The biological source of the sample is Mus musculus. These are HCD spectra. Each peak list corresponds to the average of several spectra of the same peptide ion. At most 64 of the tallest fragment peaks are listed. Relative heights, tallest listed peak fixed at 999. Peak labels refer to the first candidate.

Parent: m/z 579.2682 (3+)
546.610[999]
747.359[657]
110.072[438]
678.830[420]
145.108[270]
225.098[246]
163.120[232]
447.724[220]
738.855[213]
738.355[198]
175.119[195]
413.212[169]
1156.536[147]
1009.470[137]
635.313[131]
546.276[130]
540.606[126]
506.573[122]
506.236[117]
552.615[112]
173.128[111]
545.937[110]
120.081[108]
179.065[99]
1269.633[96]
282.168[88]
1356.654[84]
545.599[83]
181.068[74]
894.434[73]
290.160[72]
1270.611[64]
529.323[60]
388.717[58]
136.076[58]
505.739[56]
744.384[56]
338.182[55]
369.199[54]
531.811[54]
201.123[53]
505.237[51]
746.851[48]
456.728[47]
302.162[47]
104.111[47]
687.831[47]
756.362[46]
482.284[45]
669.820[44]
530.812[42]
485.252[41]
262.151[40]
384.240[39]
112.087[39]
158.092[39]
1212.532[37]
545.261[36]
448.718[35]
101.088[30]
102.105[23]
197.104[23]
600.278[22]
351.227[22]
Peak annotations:
546.610	precursor-98^3
110.072	immonium H
678.830	y10-98^2
145.108	tag ion
447.724	y6-98^2
175.119	y1
413.212	y5^2
1156.536	y8-98
1009.470	y7-98
635.313	y9-98^2
173.128	internal SL-28
120.081	immonium F
1269.633	y9-98
282.168	b1
1356.654	y10-98
894.434	y6-98
505.739	y7-98^2 M+1
744.384	b5
369.199	b2
201.123	internal SL
505.237	y7-98^2
482.284	b3
262.151	y2
112.087	immonium R-17
158.092	y1-17
Candidate sequences:
  [iTRAQ4plex]-HSLFDS[Phospho]C[Carbamidomethyl]K[iTRAQ4plex]MSR: 0.98
Elemental formula: C64[13C]6H115N20[15N]2O23PS2
Calculated mass: 1734.7826 Da
Cleavages seen: 7 of 10
Source protein: Solute carrier family 15 member 4 (Slc15a4, Q91W98)
Protein positions: 294-304
Organism: Mus musculus